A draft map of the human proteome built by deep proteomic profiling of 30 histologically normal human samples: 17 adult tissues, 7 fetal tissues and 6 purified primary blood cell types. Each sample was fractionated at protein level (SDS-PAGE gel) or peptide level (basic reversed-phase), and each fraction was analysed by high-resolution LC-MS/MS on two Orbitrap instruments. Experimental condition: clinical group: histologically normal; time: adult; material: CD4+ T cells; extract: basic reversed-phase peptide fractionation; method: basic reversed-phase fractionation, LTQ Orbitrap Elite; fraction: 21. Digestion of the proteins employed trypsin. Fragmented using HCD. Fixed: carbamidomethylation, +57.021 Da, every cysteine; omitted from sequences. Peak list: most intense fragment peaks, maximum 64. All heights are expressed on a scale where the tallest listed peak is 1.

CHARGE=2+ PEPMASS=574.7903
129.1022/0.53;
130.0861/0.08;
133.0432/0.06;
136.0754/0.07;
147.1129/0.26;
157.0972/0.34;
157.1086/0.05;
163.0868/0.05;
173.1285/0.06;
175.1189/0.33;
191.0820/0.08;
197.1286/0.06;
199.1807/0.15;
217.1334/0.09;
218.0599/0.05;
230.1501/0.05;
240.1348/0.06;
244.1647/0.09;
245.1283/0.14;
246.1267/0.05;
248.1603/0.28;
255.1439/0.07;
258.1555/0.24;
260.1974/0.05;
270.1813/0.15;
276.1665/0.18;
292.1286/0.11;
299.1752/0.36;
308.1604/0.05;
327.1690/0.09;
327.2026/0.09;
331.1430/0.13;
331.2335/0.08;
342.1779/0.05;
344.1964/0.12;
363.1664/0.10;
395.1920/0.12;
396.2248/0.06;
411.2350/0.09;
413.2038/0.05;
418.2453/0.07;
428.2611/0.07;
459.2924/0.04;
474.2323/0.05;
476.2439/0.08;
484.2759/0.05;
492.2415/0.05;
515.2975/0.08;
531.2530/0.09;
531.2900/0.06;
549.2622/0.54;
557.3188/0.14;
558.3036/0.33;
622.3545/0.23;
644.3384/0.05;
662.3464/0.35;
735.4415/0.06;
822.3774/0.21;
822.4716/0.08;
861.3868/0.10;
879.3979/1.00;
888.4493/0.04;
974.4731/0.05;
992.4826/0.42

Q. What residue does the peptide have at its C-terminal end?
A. Arginine, symbol R.

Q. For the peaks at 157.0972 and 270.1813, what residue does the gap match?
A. The match is leucine or isoleucine (L/I): gap 113.0841, residue mass 113.0841.

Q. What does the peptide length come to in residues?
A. 10 amino acid residues.

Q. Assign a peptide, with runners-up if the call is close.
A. [Carbamyl]-LLGCLGSETR
Reliability: 0.99

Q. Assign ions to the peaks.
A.
a1	129.1022
imm. C(cam)	133.0432
b1	157.0972
y1-H2O	157.1086
y1	175.1189
int(GC)	218.0599
y2-H2O	258.1555
b2	270.1813
y2	276.1665
b3	327.2026
int(LGC)	331.1430
y4-H2O	474.2323
y4	492.2415
y5-H2O	531.2530
y5	549.2622
y6-H2O	644.3384
y6	662.3464
y7	822.3774
y8-H2O	861.3868
y8	879.3979
y9	992.4826

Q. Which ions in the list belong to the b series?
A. b1, b2 and b3.